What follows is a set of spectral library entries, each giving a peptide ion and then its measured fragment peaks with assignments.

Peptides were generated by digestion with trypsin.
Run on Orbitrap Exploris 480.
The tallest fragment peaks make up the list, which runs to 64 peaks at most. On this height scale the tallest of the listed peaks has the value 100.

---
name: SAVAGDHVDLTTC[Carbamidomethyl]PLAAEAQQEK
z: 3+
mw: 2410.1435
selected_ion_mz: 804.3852
ms2:
  101.071: 8  # immonium Q
  110.071: 49  # immonium H
  119.082: 13
  129.102: 29  # y1-H2O
  131.081: 12  # a2
  133.043: 63  # immonium C(cam)
  147.113: 15  # y1
  159.077: 16  # b2
  175.118: 10
  183.149: 51  # int. PL-CO
  211.144: 28  # int. PL
  226.118: 16
  235.119: 13
  258.143: 22  # b3
  282.181: 14  # int. PLA
  355.158: 10
  371.174: 12  # int. C[Carbamidomethyl]PL
  387.183: 8  # y3-NH3
  404.214: 15  # y3
  532.269: 10  # y4
  533.760: 9  # b11²⁺
  542.785: 24  # y10²⁺
  566.273: 15
  575.282: 13  # b12-H2O²⁺
  603.310: 31  # y5
  609.790: 10
  633.333: 8
  638.287: 10  # b7
  646.305: 8
  654.348: 10
  662.869: 28
  666.831: 11
  698.834: 39
  708.339: 8
  732.353: 32  # y6
  737.352: 18  # b8
  746.399: 10
  755.367: 8
  758.419: 21
  784.357: 9
  786.362: 9  # y7-NH3
  852.384: 30  # b9
  871.502: 30
  872.491: 11
  874.426: 100  # y8
  965.470: 38  # b10
  970.575: 18
  971.551: 9
  987.511: 23  # y9
  988.501: 8
  1048.500: 19  # b11-H2O
  1049.533: 13
  1066.519: 21  # b11
  1084.562: 96  # y10
  1099.611: 20
  1131.527: 12
  1149.559: 30  # b12-H2O
  1167.571: 14  # b12
  1227.651: 9
  1236.594: 14
  1309.577: 13  # b13-H2O
  1310.561: 11
  1324.717: 35
  1327.593: 24  # b13
Est. probability: 0.99

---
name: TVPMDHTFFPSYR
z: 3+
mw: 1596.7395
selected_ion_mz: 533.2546
ms2:
  101.071: 9
  102.055: 7
  110.071: 75  # immonium H
  110.080: 5
  115.086: 5
  120.081: 49  # immonium F
  128.107: 9
  129.102: 23
  130.086: 9
  136.076: 16  # immonium Y
  146.063: 7
  147.114: 14
  156.077: 8
  166.061: 8
  173.129: 100  # a2
  175.119: 22  # y1
  178.053: 7
  186.088: 5
  201.103: 6
  201.125: 18  # b2
  207.125: 19
  226.238: 7
  226.267: 7
  235.119: 57
  252.146: 6
  253.093: 8
  261.639: 6  # y4²⁺
  266.125: 11
  271.176: 8
  288.203: 7
  299.173: 8
  305.136: 6
  323.147: 7
  351.143: 23
  363.179: 32
  387.273: 9
  405.225: 12
  408.238: 5
  415.734: 11
  418.219: 6
  420.199: 26
  422.254: 28
  432.202: 5
  436.231: 23
  458.310: 24
  487.283: 6
  488.262: 28
  505.290: 56
  515.272: 19
  516.258: 39
  518.753: 7  # y8-H2O²⁺
  522.267: 27  # y4
  527.758: 6  # y8²⁺
  571.390: 6
  576.271: 6  # y9-H2O²⁺
  585.295: 7
  647.804: 7
  669.333: 14  # y5
  690.818: 6  # y11-NH3²⁺
  699.327: 7  # y11²⁺
  778.843: 6
  816.406: 16  # y6
  917.448: 21  # y7
  1169.524: 7  # y9
Est. probability: 0.99

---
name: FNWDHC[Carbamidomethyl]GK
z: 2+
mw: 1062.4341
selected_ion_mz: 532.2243
ms2:
  101.071: 2
  110.071: 11  # immonium H
  116.070: 10
  120.080: 100  # immonium F
  129.102: 11  # y1-H2O
  130.065: 6
  130.086: 5  # y1-NH3
  133.042: 2  # immonium C(cam)
  143.081: 7
  147.112: 6  # y1
  159.091: 23  # immonium W
  161.092: 7
  165.102: 1
  166.060: 2
  171.076: 2
  175.086: 3
  175.119: 2
  189.086: 4
  204.134: 4  # y2
  217.097: 16
  226.243: 2
  228.098: 1
  234.123: 5  # a2
  237.134: 2
  245.091: 7  # b2-NH3
  253.093: 3  # int. DH
  262.118: 12  # b2
  273.133: 4
  288.202: 4
  298.096: 6  # int. HC[Carbamidomethyl]
  303.213: 3
  364.164: 16  # y3
  393.155: 5  # y6-NH3²⁺
  401.668: 3  # y6²⁺
  406.660: 4
  413.120: 3  # int. DHC[Carbamidomethyl]
  439.171: 4  # int. WDH
  450.176: 3  # y7-NH3²⁺
  458.688: 5  # y7²⁺
  464.174: 2
  483.210: 3  # y4-H2O
  501.223: 19  # y4
  514.706: 2
  523.708: 4  # parent-NH3²⁺
  538.788: 2
  553.212: 2  # int. NWDH
  581.207: 2
  598.233: 2  # y5-H2O
  599.207: 3
  616.249: 16  # y5
  647.343: 5
  758.379: 2
  775.404: 5
  784.320: 3  # y6-H2O
  785.307: 2  # y6-NH3
  802.327: 20  # y6
  812.313: 2
  888.484: 4
  899.346: 5  # y7-NH3
  900.333: 2
  916.370: 10  # y7
  927.340: 6
  989.532: 3
  1076.567: 5
Est. probability: 0.99

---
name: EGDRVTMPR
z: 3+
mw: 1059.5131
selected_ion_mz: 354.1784
ms2:
  102.055: 15  # a1
  104.053: 46  # immonium M
  110.071: 9
  112.087: 12  # immonium R-NH3
  115.086: 10
  116.071: 5
  120.081: 8
  127.087: 6
  129.102: 29
  130.065: 3
  136.075: 25
  136.589: 8  # y2²⁺
  140.082: 5
  147.113: 6
  157.097: 4
  158.092: 7  # y1-NH3
  169.061: 5  # b2-H2O
  173.092: 3
  173.129: 3
  175.118: 58  # y1
  181.097: 3
  202.106: 3  # y3²⁺
  205.100: 5
  208.108: 4
  220.598: 24  # b4-H2O²⁺
  226.156: 3
  226.262: 3
  244.165: 10
  254.161: 4  # y2-H2O
  255.110: 3
  255.143: 22  # y2-NH3
  256.138: 5
  266.998: 8
  272.171: 100  # y2
  284.087: 5  # b3-H2O
  285.009: 51
  309.165: 7
  320.656: 18  # b6-H2O²⁺
  332.174: 4
  339.172: 3
  346.833: 4
  380.217: 8  # y6²⁺
  398.171: 4
  400.229: 5
  403.212: 33  # y3
  412.194: 10
  416.261: 9
  433.258: 5
  437.735: 4  # y7²⁺
  440.188: 84  # b4-H2O
  466.241: 20  # y8²⁺
  504.259: 29  # y4
  511.260: 18
  527.289: 4
  539.256: 25  # b5-H2O
  544.319: 7
  593.325: 3
  596.283: 10
  603.328: 3  # y5
  612.309: 14
  622.291: 15
  640.305: 23  # b6-H2O
  727.399: 4
  728.396: 6
Est. probability: 0.99

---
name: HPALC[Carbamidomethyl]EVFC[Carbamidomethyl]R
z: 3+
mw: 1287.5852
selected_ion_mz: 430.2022
ms2:
  102.055: 57  # immonium E
  110.071: 25  # immonium H
  115.087: 7
  116.016: 26
  120.080: 42  # immonium F
  129.102: 22
  130.050: 8
  130.086: 6
  133.043: 37  # immonium C(cam)
  136.076: 10
  147.112: 10
  149.044: 13
  150.045: 7
  153.102: 14
  158.092: 10  # y1-NH3
  165.102: 6
  167.055: 9
  169.097: 8  # int. PA
  175.119: 43  # y1
  183.112: 16
  199.072: 6
  201.105: 16
  208.953: 9
  226.119: 5
  226.264: 8
  235.118: 40  # b2
  244.165: 5
  282.181: 5  # int. PAL
  288.145: 34  # b3-H2O
  290.082: 6  # int. C[Carbamidomethyl]E
  301.128: 10
  306.155: 19  # b3
  308.105: 5  # int. FC[Carbamidomethyl]
  318.121: 12  # y2-NH3
  335.148: 21  # y2
  341.016: 10
  342.018: 35
  343.016: 10
  347.166: 13
  359.028: 28
  360.028: 77
  361.026: 17
  401.227: 7  # b4-H2O
  418.256: 8
  419.239: 33  # b4
  436.266: 12
  446.234: 13
  465.187: 7  # y3-NH3
  470.250: 7
  482.217: 100  # y3
  488.262: 11
  561.262: 6  # b5-H2O
  575.276: 11
  579.267: 15  # b5
  581.285: 34  # y4
  616.245: 13
  630.338: 32
  633.344: 5
  662.310: 5
  690.297: 14  # b6-H2O
  692.312: 9  # y5-H2O
  708.311: 23  # b6
  710.324: 18  # y5
  761.382: 30
Est. probability: 0.99

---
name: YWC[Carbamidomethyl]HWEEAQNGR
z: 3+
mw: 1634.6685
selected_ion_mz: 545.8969
ms2:
  101.071: 3  # immonium Q
  102.055: 5  # immonium E
  110.071: 14  # immonium H
  112.087: 2  # immonium R-NH3
  119.049: 5
  120.081: 3
  130.065: 9
  132.081: 6
  133.042: 2  # immonium C(cam)
  136.075: 100  # immonium Y
  158.092: 2  # y1-NH3
  159.091: 25  # immonium W
  170.059: 3
  175.118: 4  # y1
  183.075: 2
  187.087: 3
  191.081: 27
  207.087: 2
  226.241: 2
  232.140: 4  # y2
  253.073: 3
  270.101: 5  # int. C[Carbamidomethyl]H-CO
  281.069: 7
  296.151: 3  # int. HW-CO
  298.096: 23  # int. C[Carbamidomethyl]H
  312.129: 2
  319.122: 2  # int. WC[Carbamidomethyl]-CO
  322.155: 12  # a2
  324.144: 4  # int. HW
  329.155: 3  # y3-NH3
  346.182: 11  # y3
  347.117: 2  # int. WC[Carbamidomethyl]
  350.149: 5  # b2
  393.167: 3
  456.229: 2  # y4-H2O
  457.216: 6  # y4-NH3
  474.240: 12  # y4
  484.174: 11  # int. WC[Carbamidomethyl]H
  528.252: 2  # y5-NH3
  554.748: 2  # y9-H2O²⁺
  555.245: 2  # y9-NH3²⁺
  563.755: 11  # y9²⁺
  613.218: 3  # int. C[Carbamidomethyl]HWE
  619.242: 2  # a4
  634.758: 3  # y10-H2O²⁺
  635.259: 7  # y10-NH3²⁺
  643.771: 7  # y10²⁺
  647.233: 2  # b4
  656.309: 3  # y6-H2O
  657.301: 3  # y6-NH3
  670.254: 2  # int. WC[Carbamidomethyl]HW
  674.321: 16  # y6
  728.290: 4  # y11-NH3²⁺
  736.804: 4  # y11²⁺
  742.267: 2
  785.349: 4  # y7-H2O
  803.362: 22  # y7
  805.350: 2
  833.312: 2  # b5
  962.362: 2  # b6
  971.423: 2  # y8-H2O
  972.424: 4  # y8-NH3
  989.440: 34  # y8
  1126.501: 5  # y9
Est. probability: 0.99